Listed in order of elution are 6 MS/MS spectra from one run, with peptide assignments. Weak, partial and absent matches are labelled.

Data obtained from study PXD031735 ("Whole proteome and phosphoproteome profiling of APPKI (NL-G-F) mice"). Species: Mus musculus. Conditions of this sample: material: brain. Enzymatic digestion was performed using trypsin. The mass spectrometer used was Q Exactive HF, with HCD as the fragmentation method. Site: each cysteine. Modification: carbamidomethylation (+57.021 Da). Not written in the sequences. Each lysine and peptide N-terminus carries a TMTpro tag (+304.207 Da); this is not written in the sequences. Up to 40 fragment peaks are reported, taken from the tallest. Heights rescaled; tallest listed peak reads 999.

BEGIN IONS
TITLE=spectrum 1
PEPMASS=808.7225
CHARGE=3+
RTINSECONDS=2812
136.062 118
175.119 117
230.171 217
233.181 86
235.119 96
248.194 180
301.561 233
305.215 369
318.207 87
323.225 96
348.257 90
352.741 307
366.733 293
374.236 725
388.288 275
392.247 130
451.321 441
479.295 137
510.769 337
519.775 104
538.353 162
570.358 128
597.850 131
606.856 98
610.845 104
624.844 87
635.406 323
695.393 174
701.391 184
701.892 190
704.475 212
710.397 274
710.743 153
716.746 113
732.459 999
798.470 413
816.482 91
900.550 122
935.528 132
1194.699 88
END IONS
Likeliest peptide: SQS(ph)RS(ph)HS(ph)PLPAPPSK 40% / S(ph)QS(ph)RSHS(ph)PLPAPPSK 15% / S(ph)QSRS(ph)HS(ph)PLPAPPSK 10%
The site of the modification is ambiguous.
Peak identities (best match): y1 = 451.321 | y2 = 538.353 | y3 = 635.406 | y3^2 = 318.207 | y4 = 732.459 | y4^2 = 366.733 | y6 = 900.550 | b1 = 392.247 | tag ion = 305.215

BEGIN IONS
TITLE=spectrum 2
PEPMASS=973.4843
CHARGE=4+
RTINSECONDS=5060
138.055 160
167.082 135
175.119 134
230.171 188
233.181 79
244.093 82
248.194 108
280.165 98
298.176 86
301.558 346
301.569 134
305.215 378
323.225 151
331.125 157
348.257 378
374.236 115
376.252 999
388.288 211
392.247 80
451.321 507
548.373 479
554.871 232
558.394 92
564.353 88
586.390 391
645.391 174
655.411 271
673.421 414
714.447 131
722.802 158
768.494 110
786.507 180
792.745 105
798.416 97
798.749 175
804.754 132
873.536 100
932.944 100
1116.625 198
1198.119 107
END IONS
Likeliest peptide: APISLSQDPS(ph)PPLNGSTTSCGPDRRTPS(ph)PK via the M+2 peak 50% / APISLSQDPSPPLNGS(ph)TTSCGPDRRTPS(ph)PK via the M+2 peak 10% / APISLSQDPSPPLNGSTTS(ph)CGPDRRTPS(ph)PK via the M+2 peak 5% / APISLSQDPSPPLNGST(ph)TSCGPDRRTPS(ph)PK via the M+2 peak 5%
The site of the modification is ambiguous.
Peak identities (best match): y1 = 451.321 | y2 = 548.373 | b1 = 376.252 | b3 = 586.390 | b4 = 673.421 | b5 = 786.507 | b6 = 873.536 | b8 = 1116.625 | y4-H3PO4 = 714.447 | y7-H3PO4^2 = 564.353 | b4-H2O = 655.411 | b5-H2O = 768.494 | a1 = 348.257 | a3 = 558.394 | QD internal = 244.093 | PIS-H2O internal = 280.165 | PIS internal = 298.176 | SQD internal = 331.125 | tag ion = 305.215

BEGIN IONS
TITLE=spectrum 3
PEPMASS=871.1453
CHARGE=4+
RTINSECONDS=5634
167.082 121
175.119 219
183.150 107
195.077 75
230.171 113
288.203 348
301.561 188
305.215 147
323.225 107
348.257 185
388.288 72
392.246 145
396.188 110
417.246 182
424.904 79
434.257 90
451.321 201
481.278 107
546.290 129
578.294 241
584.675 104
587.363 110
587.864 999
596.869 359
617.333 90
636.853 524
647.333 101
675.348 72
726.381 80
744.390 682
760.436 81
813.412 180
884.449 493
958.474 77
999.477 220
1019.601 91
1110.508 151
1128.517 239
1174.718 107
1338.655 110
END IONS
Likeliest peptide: ERSKT(ph)PPS(ph)NLS(ph)PIEDAS(ph)PTEELR 40% / ERS(ph)KT(ph)PPSNLS(ph)PIEDAS(ph)PTEELR 40% / ERS(ph)KT(ph)PPS(ph)NLSPIEDAS(ph)PTEELR 5% / ERS(ph)KTPPS(ph)NLS(ph)PIEDAS(ph)PTEELR 5%
The site of the modification is ambiguous.
Peak identities (best match): y1 = 175.119 | y2 = 288.203 | y3 = 417.246 | y4 = 546.290 | y5 = 647.333 | y6 = 744.390 | b1 = 434.257 | y6-H2O = 726.381 | y7-H3PO4 = 813.412 | y8-H3PO4 = 884.449 | y9-H3PO4 = 999.477 | y10-H3PO4 = 1128.517 | y12-H3PO4 = 1338.655 | b5-H3PO4^2 = 596.869 | b5-H2O^2 = 636.853 | tag ion = 305.215

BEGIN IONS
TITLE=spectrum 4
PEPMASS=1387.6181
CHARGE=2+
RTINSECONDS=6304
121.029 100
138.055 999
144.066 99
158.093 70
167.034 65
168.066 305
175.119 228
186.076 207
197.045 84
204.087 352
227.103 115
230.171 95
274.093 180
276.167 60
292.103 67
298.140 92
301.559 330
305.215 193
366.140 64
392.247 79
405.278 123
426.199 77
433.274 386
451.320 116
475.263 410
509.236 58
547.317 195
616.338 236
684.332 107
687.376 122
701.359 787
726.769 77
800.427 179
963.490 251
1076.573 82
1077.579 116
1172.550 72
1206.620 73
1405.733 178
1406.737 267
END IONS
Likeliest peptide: QNS(ph)ATES(ph)ADSIEIYVPEAQTR via the M+1 peak 55% / QNS(ph)AT(ph)ESADSIEIYVPEAQTR via the M+1 peak 35%
The site of the modification is ambiguous.
Peak identities (best match): y1 = 175.119 | y2 = 276.167 | y4 = 475.263 | y6 = 701.359 | y7 = 800.427 | y8 = 963.490 | y9 = 1076.573 | y12 = 1405.733 | b1 = 433.274 | b2 = 547.317 | y1-NH3 = 158.093 | y6-NH3 = 684.332 | b3-H3PO4 = 616.338 | b4-H3PO4 = 687.376 | a1 = 405.278 | PE internal = 227.103 | PEA internal = 298.140 | PEAQ internal = 426.199 | tag ion = 305.215 | y9 13C = 1077.579 | y12 13C = 1406.737

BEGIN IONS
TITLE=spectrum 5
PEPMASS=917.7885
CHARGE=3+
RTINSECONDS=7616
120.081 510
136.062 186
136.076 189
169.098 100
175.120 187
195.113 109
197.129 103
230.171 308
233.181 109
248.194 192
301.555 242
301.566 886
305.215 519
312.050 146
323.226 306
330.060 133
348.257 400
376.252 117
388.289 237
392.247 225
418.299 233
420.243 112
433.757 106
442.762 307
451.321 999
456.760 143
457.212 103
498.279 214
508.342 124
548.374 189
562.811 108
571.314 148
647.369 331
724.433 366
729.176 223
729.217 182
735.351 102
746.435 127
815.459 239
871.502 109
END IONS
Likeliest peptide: LGGDVS(ph)PTQIDVSQFGS(ph)FK via the M+1 peak 90%
Peak identities: y1 = 451.321 | b1 = 418.299 | b4 = 647.369 | b5 = 746.435 | y4-H3PO4 = 724.433 | y5-H3PO4 = 871.502 | b6-H3PO4 = 815.459 | imm(F) = 120.081 | tag ion = 305.215

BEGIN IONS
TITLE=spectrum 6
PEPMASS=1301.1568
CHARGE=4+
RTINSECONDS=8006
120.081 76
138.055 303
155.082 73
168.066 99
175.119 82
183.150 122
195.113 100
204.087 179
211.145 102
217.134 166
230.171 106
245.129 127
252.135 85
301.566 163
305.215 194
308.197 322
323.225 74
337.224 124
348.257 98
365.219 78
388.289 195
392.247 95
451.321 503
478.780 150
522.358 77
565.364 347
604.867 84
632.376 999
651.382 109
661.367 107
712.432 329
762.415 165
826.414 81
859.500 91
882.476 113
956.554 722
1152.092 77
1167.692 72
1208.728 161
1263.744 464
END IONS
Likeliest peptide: SQQQKPEEEAVSSSQS(ph)PTATEIPGPLGS(ph)GLM(ox)PPLPFFNK via the M+2 peak 10% / SQQQKPEEEAVSS(ph)SQS(ph)PTATEIPGPLGSGLM(ox)PPLPFFNK via the M+2 peak 5% / SQQQKPEEEAVSSS(ph)QS(ph)PTATEIPGPLGSGLM(ox)PPLPFFNK via the M+2 peak 5% / SQQQKPEEEAVS(ph)SSQS(ph)PTATEIPGPLGSGLM(ox)PPLPFFNK via the M+2 peak 5%
The site of the modification is ambiguous.
Peak identities (best match): y1 = 451.321 | y2 = 565.364 | y3 = 712.432 | y4 = 859.500 | y5 = 956.554 | y5^2 = 478.780 | y8 = 1263.744 | y8^2 = 632.376 | b1 = 392.247 | b5 = 1208.728 | b5^2 = 604.867 | b10^2 = 882.476 | PG internal = 155.082 | IP-CO internal = 183.150 | PP internal = 195.113 | IP internal = 211.145 | PF-CO internal = 217.134 | PF internal = 245.129 | PGP internal = 252.135 | PPL internal = 308.197 | IPGP internal = 365.219 | imm(F) = 120.081 | tag ion = 305.215